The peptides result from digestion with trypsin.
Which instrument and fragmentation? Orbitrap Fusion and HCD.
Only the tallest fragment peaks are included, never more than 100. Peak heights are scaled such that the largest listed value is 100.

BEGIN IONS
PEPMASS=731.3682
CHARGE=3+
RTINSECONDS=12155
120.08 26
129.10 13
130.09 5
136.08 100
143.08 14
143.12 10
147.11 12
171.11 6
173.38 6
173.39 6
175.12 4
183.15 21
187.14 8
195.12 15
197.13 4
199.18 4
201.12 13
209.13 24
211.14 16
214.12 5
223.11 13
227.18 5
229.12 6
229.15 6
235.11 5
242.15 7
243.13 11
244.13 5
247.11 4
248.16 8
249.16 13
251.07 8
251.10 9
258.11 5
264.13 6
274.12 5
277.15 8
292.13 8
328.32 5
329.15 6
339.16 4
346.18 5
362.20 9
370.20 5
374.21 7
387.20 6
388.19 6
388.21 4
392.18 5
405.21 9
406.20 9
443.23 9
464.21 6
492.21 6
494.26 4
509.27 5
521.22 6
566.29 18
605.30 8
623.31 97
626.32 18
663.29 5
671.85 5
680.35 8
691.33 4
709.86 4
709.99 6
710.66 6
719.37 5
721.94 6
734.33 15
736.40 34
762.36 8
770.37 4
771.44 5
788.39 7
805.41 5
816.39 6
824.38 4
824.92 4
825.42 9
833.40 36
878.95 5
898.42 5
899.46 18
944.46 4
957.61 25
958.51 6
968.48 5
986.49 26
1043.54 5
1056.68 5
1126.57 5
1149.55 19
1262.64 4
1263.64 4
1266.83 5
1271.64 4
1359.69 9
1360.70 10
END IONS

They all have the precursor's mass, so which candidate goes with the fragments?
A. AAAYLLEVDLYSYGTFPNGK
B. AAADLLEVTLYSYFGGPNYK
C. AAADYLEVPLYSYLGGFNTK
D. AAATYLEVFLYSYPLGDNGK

It is C, AAADYLEVPLYSYLGGFNTK. A count of matched b and y ions gives 3 for A, 4 for B, 21 for C and 3 for D.

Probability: 99%
Fragment assignments: imm. Y (136.08); y6 (623.31); b8 (833.40); y7 (736.40); imm. F (120.08); y9 (986.49); PL-CO internal (183.15); y10 (1149.55); y8 (899.46); y5 (566.29); PL internal (211.14); b7 (734.33); b2 (143.08); EV-CO internal (201.12); YS-CO internal (223.11); YL-CO internal (249.16); y1-H2O (129.10); y1 (147.11); LE internal (243.13); LG-CO internal (143.12); y12 M+1 (1360.70); YS internal (251.10); YLE internal (406.20); y12 (1359.69); y3 (362.20); y12^2 (680.35); y2 (248.16); b6 (605.30); YL internal (277.15); PLY internal (374.21); a5 (464.21); YLE-H2O internal (388.19); DYLE internal (521.22); LG internal (171.11); EV internal (229.12); b4 (329.15); b5 (492.21); AAD internal (258.11); DYL internal (392.18); y9-H2O (968.48); a8 (805.41); b10 (1043.54); y7-NH3 (719.37); b3 (214.12); y1-NH3 (130.09); y4 (509.27); y11 M+1 (1263.64); y11 (1262.64); VP internal (197.13)